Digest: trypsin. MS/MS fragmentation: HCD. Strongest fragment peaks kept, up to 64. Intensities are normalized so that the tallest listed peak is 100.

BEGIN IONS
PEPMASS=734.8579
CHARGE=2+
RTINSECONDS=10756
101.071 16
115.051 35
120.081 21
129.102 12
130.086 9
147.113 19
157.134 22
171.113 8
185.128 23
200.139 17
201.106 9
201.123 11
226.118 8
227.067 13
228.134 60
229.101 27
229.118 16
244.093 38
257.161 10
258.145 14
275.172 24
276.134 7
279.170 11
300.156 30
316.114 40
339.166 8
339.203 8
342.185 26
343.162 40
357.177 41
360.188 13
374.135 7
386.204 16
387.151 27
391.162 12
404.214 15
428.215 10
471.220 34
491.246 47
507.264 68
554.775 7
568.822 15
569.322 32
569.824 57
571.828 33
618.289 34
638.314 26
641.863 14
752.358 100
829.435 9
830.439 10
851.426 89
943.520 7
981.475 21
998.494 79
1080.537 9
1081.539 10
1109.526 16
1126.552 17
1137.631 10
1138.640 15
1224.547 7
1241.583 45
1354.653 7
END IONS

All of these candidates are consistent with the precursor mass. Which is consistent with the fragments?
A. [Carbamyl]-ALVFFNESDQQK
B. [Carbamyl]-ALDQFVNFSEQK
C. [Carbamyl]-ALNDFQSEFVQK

B, namely [Carbamyl]-ALDQFVNFSEQK. The b and y ion matches total 6 for A, 16 for B and 6 for C.

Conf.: 0.99
Peak assignments: 752.358 y6, 851.426 y7, 998.494 y8, 228.134 b2, 491.246 y4, 1241.583 y10, 357.177 int(LDQ), 343.162 b3, 244.093 int(DQ), 115.051 b1, 471.220 b4, 618.289 b5, 638.314 y5, 275.172 y2, 981.475 y8-NH3, 120.081 immonium F, 147.113 y1, 200.139 a2, 1126.552 y9, 101.071 immonium Q, 386.204 y3-H2O, 1109.526 y9-NH3, 229.118 int(LD), 404.214 y3, 258.145 y2-NH3, 129.102 y1-H2O, 391.162 int(DQF), 201.123 int(LD-CO), 257.161 y2-H2O, 130.086 y1-NH3, 554.775 y9-H2O++, 1224.547 y10-NH3, 1354.653 y11, 276.134 int(QF)